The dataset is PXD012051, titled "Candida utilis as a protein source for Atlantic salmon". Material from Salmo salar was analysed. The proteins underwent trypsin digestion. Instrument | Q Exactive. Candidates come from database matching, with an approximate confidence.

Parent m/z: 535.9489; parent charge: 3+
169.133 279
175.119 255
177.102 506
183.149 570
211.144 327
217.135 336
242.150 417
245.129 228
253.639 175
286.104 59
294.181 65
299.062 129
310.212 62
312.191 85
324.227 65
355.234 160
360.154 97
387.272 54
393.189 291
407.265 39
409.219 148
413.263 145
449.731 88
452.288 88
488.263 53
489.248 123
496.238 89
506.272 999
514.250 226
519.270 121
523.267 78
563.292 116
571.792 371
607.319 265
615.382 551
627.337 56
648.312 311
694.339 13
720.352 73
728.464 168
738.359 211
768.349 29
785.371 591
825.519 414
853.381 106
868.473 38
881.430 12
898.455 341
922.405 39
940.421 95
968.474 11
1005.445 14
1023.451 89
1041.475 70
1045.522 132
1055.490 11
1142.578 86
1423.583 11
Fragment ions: 175.119 is y1 +R; 409.219 is y3 +SF; 506.272 is y4 +P; 253.639 is y4++; 607.319 is y5 +T; 738.359 is y6 +M; 853.381 is y7 +D; 940.421 is y8 +S; 1041.475 is y9 +T; 242.150 is b2 +IQ; 355.234 is b3 +L; 452.288 is b4 +P; 868.473 is b8; 488.263 is y4-H2O; 489.248 is y4-NH3; 245.129 is y4-NH3++; 720.352 is y6-H2O; 922.405 is y8-H2O; 1023.451 is y9-H2O; 294.181 is int(PIT-H2O); 312.191 is int(PIT); 324.227 is int(LPI); 514.250 is int(PITSD)
Best match: IQLPITSDMTPSFR
Confidence: confident
Runners-up: none found
Chemical formula: C71H116N18O22S; Matched intensity: 39%; Backbone bonds with an ion: 11 of 13; From protein: Complement C4 (LOC106573398, A0ABM3EVL7); Position in protein: 512-525; Protein's organism: Salmo salar
Further peaks fit a co-eluting peptide: LMPIVEIVR/2 at m/z 535.33, with 387.272 is y3; 615.382 is y5; 728.464 is y6; 825.519 is y7